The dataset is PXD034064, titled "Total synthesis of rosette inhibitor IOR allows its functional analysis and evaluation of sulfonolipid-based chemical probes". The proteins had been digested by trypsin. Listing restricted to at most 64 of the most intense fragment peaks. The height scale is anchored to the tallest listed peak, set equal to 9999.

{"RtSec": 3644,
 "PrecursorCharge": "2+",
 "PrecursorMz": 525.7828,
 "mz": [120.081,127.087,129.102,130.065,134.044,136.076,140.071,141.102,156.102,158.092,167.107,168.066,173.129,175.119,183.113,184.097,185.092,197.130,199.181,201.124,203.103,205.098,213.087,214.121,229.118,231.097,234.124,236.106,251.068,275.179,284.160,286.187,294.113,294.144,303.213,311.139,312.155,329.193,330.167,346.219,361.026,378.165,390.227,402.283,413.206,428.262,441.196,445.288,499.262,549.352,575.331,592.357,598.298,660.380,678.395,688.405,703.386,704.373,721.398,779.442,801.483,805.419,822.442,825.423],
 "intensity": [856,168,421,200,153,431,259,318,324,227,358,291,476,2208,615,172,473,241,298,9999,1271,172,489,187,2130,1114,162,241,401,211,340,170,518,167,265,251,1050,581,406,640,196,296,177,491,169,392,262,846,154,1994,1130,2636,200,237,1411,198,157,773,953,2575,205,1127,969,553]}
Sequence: DLTEFVK[+43.0058]R
Assignment confidence: 90%
Calculated mass: 1049.5506 Da
Intensity explained: 64%
Bond coverage: 6 of 7
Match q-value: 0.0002
Source protein: Chaperone protein HtpG (htpG, A0A918PSC0)
Position in protein: 615-622
Species: Echinicola pacifica
Precursor neutral mass: 1049.551 Da
Order taken from the database: D1-L2
Fragment ions:
- imm(F), 120.081
- y1-NH3, 158.092
- y1, 175.119
- a2, 201.124
- TE-CO internal, 203.103
- TE-H2O internal, 213.087
- b2, 229.118
- TE internal, 231.097
- b3-H2O, 312.155
- y2-NH3, 329.193
- b3, 330.167
- y2, 346.219
- TEF internal, 378.165
- y3-NH3, 428.262
- b4-H2O, 441.196
- y3, 445.288
- y4-NH3, 575.331
- y4, 592.357
- y5-H2O, 703.386
- y5-NH3, 704.373
- y5, 721.398
- y6-NH3, 805.419
- y6, 822.442